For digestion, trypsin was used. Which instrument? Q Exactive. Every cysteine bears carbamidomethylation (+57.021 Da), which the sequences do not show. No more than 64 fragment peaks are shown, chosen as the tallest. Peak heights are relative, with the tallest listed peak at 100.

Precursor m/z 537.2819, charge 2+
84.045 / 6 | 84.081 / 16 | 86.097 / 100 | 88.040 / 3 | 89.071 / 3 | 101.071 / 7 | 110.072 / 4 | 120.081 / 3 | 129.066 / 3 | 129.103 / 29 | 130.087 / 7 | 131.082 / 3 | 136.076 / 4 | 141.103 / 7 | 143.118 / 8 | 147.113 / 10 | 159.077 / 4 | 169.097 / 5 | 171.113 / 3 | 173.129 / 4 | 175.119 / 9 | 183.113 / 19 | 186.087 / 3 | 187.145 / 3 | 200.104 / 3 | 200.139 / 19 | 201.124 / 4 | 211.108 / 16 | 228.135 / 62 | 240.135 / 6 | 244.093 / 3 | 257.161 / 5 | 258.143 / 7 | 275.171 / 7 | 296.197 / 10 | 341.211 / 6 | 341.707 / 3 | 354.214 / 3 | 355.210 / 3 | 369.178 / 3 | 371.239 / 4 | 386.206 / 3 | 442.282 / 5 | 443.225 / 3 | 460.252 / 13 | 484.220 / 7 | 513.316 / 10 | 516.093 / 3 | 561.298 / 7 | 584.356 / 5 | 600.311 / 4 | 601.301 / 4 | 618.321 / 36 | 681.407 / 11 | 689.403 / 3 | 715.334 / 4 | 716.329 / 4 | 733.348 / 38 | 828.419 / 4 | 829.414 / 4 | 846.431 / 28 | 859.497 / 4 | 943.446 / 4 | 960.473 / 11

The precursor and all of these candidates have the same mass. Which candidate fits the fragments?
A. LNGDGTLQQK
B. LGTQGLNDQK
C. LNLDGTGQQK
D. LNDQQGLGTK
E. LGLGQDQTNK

C, sequence LNLDGTGQQK. Counting the matched b and y ions gives 5 for A, 4 for B, 9 for C, 4 for D and 4 for E.

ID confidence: very high
Ion assignments: 86.10 is Imm-L/I; 228.14 is b2; 733.35 is y7; 618.32 is y6; 129.10 is y1-H2O; 846.43 is y8; 200.14 is a2; 211.11 is b2-NH3; 84.08 is Imm-K-NH3; 460.25 is y4; 960.47 is y9; 147.11 is y1; 258.14 is y2-NH3; 101.07 is Imm-Q; 561.30 is y5; 275.17 is y2; 130.09 is y1-NH3; 84.05 is Imm-Q-NH3; 257.16 is y2-H2O; 943.45 is y9-NH3; 601.30 is y6-NH3; 159.08 is internal GT; 828.42 is y8-H2O; 715.33 is y7-H2O; 600.31 is y6-H2O; 716.33 is y7-NH3; 386.21 is y3-NH3; 186.09 is internal GQ; 88.04 is Imm-D; 443.23 is y4-NH3; 131.08 is internal GT-CO